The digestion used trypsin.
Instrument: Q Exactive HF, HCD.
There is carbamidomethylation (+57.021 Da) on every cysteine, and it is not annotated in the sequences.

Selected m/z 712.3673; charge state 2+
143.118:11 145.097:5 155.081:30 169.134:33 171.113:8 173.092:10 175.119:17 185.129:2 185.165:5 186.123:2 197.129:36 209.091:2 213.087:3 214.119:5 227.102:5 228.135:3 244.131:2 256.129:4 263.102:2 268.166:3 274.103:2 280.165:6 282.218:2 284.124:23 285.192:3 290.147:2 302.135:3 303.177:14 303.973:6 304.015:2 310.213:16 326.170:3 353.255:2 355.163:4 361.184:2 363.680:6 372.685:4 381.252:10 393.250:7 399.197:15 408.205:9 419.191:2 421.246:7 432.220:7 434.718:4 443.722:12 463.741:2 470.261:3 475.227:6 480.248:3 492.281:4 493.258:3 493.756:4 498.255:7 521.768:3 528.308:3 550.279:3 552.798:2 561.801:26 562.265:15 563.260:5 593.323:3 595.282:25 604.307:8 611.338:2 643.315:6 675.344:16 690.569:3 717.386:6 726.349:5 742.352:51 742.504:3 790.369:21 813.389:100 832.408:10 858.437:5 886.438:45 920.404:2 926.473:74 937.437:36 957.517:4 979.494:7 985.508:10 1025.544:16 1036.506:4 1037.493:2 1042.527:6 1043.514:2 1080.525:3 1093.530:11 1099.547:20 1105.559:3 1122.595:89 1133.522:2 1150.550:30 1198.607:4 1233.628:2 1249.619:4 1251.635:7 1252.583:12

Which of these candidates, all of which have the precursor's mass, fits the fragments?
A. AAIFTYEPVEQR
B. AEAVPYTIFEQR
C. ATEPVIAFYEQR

C
Number of matched b and y ions: 4 for A, 4 for B and 17 for C.

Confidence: near certain, 99%
Fragment assignments:
* 145.097 = a(2)
* 155.081 = b(2)-H2O
* 169.134 = internal PV-CO
* 173.092 = b(2)
* 175.119 = y(1)
* 185.129 = internal IA
* 197.129 = internal PV
* 209.091 = internal EP-H2O
* 227.102 = internal EP
* 284.124 = b(3)-H2O
* 302.135 = b(3)
* 303.177 = y(2)
* 310.213 = internal PVI
* 326.170 = internal EPV
* 381.252 = internal PVIA
* 432.220 = y(3)
* 463.741 = y(7)^2
* 470.261 = a(5)
* 480.248 = b(5)-H2O
* 498.255 = b(5)
* 552.798 = y(9)-H2O^2
* 561.801 = y(9)^2
* 595.282 = y(4)
* 611.338 = b(6)
* 742.352 = y(5)
* 813.389 = y(6)
* 926.473 = y(7)
* 1025.544 = y(8)
* 1105.559 = y(9)-NH3
* 1122.595 = y(9)
* 1233.628 = y(10)-H2O
* 1249.619 = b(11)
* 1251.635 = y(10)
Probable co-eluting peptide: RGTGGVDTAAVGGVFDISNADR, charge 3, m/z 712.35; its peaks: y(2) 290.147, y(3) 361.184, y(4) 475.227, b(7) 643.315, y(6) 675.344, y(7) 790.369, b(10) 886.438, y(8) 937.437, b(11) 985.508, y(9) 1036.506, b(12) 1042.527, y(10) 1093.530, b(13) 1099.547, y(11) 1150.550